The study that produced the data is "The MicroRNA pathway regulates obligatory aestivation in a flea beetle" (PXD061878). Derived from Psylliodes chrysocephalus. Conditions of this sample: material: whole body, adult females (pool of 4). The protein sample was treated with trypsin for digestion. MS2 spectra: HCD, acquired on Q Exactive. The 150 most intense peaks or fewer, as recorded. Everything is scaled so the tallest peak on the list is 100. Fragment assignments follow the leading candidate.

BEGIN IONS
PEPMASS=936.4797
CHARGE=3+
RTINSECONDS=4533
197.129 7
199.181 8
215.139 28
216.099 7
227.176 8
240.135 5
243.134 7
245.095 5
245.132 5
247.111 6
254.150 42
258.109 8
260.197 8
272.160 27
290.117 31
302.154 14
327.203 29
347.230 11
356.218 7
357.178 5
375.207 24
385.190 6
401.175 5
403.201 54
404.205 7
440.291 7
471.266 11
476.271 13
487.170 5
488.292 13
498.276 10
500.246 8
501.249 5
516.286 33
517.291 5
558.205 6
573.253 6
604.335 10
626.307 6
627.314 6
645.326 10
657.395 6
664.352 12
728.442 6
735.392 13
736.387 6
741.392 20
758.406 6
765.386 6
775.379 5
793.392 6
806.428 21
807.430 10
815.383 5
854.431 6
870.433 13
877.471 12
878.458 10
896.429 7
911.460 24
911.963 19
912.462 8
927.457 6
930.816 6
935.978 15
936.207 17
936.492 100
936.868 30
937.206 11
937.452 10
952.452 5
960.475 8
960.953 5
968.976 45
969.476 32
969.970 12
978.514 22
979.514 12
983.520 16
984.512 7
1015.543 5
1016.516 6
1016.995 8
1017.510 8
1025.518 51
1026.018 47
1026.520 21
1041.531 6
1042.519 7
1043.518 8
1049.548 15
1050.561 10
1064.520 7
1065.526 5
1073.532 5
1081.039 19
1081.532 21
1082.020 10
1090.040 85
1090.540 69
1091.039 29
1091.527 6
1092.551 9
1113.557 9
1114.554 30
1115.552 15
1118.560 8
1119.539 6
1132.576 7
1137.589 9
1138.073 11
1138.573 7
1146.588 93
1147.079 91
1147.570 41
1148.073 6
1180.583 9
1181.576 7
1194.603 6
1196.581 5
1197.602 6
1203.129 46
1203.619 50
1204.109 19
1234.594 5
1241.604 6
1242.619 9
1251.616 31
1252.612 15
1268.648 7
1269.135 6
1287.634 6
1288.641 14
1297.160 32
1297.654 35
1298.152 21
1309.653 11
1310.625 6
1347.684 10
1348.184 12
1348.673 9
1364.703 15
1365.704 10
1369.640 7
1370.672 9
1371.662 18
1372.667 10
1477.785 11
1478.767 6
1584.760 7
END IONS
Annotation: 260.197 [y2] | 347.230 [y3] | 476.271 [y4] | 604.335 [y5] | 741.392 [y6] | 870.433 [y7] | 983.520 [y8] | 1114.554 [y9] | 1251.616 [y10] | 626.307 [y10^2] | 1364.703 [y11] | 1477.785 [y12] | 854.431 [y14^2] | 911.460 [y15^2] | 968.976 [y16^2] | 1025.518 [y17^2] | 1090.040 [y18^2] | 1146.588 [y19^2] | 1203.129 [y20^2] | 1268.648 [y21^2] | 1297.160 [y22^2] | 1347.684 [y23^2] | 215.139 [b2] | 272.160 [b3] | 403.201 [b4] | 516.286 [b5] | 758.406 [b7] | 1234.594 [y10-NH3] | 960.475 [y16-NH3^2] | 1016.516 [y17-H2O^2] | 1016.995 [y17-NH3^2] | 1081.039 [y18-H2O^2] | 1137.589 [y19-H2O^2] | 1138.073 [y19-NH3^2] | 1194.603 [y20-NH3^2] | 1288.641 [y22-NH3^2] | 197.129 [b2-H2O] | 254.150 [b3-H2O] | 385.190 [b4-H2O] | 498.276 [b5-H2O] | 375.207 [a4] | 488.292 [a5] | 930.816 [parent-NH3^3] | 199.181 [int. LL-CO] | 216.099 [int. NT] | 227.176 [int. LL] | 243.134 [int. LE] | 245.132 [int. ML] | 258.109 [int. QE] | 290.117 [int. TGM] | 302.154 [int. GML] | 356.218 [int. LLE] | 404.205 [b4 13C] | 517.291 [b5 13C] | 911.963 [y15^2 13C] | 912.462 [y15^2 13C2] | 969.476 [y16^2 13C] | 969.970 [y16^2 13C2] | 1026.018 [y17^2 13C] | 1026.520 [y17^2 13C2] | 1081.532 [y18-H2O^2 13C] | 1090.540 [y18^2 13C] | 1091.039 [y18^2 13C2] | 1115.552 [y9 13C] | 1138.573 [y19-NH3^2 13C] | 1252.612 [y10 13C] | 1297.654 [y22^2 13C] | 1298.152 [y22^2 13C2] | 1348.184 [y23^2 13C] | 1365.704 [y11 13C]
Top hit: ITGMLLEIDNTELLHMLEHQESLK 0.99
Formula: C122H203N31O40S2
Monoisotopic mass: 2806.4245 Da
Error: -2.6 ppm
Share of listed intensity explained: 59%
Bond coverage: 21 of 23
Source protein: Polyadenylate-binding protein (PSYICH_LOCUS4465, A0A9P0CNQ4)
Species: Psylliodes chrysocephalus
Measured neutral mass: 2806.417 Da